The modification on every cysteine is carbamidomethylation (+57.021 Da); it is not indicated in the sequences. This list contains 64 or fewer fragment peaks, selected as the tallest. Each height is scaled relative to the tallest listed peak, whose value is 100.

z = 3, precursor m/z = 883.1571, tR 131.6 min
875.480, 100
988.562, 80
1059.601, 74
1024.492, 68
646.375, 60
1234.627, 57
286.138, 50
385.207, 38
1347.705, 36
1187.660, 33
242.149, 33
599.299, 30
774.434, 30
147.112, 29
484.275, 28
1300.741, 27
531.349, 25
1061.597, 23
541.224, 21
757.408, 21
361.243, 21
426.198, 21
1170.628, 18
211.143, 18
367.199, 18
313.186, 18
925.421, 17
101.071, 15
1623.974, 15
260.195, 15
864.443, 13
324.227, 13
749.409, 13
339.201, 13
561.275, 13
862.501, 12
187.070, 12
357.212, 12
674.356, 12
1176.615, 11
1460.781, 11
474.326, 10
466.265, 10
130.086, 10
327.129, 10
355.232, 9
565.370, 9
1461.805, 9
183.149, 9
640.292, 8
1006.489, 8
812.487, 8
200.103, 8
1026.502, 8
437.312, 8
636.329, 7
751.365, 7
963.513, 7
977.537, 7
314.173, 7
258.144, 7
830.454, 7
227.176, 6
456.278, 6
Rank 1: EGVVVDPGGDVPLILQAITQN(+0.98)GLTIK (0.98)
Molecular formula: C118H199N29O39; Calculated mass: 2646.4480 Da; Mass error: +0.6 ppm; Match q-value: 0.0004; Precursor neutral mass: 2646.449 Da; Order taken from the database: E1-G2, P7-D10, P12-L13
Peak annotations:
ion	m/z
Imm-Q	101.071
y1-NH3	130.086
y1	147.112
internal-PL-CO	183.149
b2	187.070
internal-QA	200.103
internal-PL	211.143
internal-LI	227.176
internal-LQ	242.149
a3	258.144
y2	260.195
b3	286.138
internal-LQA	313.186
internal-PLI	324.227
internal-DPGG	327.129
internal-ILQ	355.232
a4	357.212
y3	361.243
b4-H2O	367.199
b4	385.207
internal-PGGDV	426.198
internal-PLIL	437.312
a5	456.278
b5-H2O	466.265
y4	474.326
b5	484.275
y5	531.349
internal-PLILQ	565.370
b6	599.299
y6	646.375
y7-NH3	757.408
y7	774.434
y15²⁺	812.487
y8	875.480
b10	925.421
y9	988.562
b11-H2O	1006.489
b11	1024.492
y10	1059.601
y11-NH3	1170.628
y11	1187.660
b13	1234.627
y12	1300.741
b14	1347.705
b15	1460.781
y15	1623.974

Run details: The enzyme used for digestion was trypsin. The peptide ions were fragmented by HCD; the mass spectrometer was Orbitrap Exploris 480.